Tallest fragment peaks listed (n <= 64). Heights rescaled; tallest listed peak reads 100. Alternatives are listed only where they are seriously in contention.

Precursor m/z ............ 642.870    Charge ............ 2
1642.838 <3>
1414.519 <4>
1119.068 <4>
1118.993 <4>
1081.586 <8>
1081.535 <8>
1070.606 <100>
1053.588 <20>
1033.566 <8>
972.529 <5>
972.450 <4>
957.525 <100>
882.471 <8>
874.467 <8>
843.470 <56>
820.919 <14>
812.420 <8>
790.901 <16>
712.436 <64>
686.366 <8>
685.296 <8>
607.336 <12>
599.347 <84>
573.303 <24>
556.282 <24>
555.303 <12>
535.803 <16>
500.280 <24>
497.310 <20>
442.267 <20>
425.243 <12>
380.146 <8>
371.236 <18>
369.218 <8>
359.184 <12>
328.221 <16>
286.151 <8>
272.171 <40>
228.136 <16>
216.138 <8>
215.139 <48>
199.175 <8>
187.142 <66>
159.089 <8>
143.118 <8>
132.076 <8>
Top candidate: TILNMIVEVPR
Estimated confidence: very strong, 99%
Could also be: none close
Calculated mass: 1283.7271 Da; Intensity explained: 77%; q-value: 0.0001
Matched peaks: 187.142 = a2; 215.139 = b2; 228.136 = internal LN; 272.171 = y2; 328.221 = b3; 371.236 = y3; 425.243 = b4-NH3; 442.267 = b4; 500.280 = y4; 535.803 = y9^2; 555.303 = b5-H2O; 556.282 = b5-NH3; 573.303 = b5; 599.347 = y5; 712.436 = y6; 843.470 = y7; 957.525 = y8; 1053.588 = y9-NH3; 1070.606 = y9

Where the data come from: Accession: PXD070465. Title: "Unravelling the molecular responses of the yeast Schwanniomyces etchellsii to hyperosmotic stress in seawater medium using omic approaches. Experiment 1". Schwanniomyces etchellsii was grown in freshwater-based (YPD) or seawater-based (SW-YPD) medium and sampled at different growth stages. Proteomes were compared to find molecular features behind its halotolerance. Sample details: organism: Schwanniomyces etchellsii; strain: CECT 11406; material: yeast cells. Peptides were generated by digestion with trypsin. These spectra were measured on TripleTOF 6600+.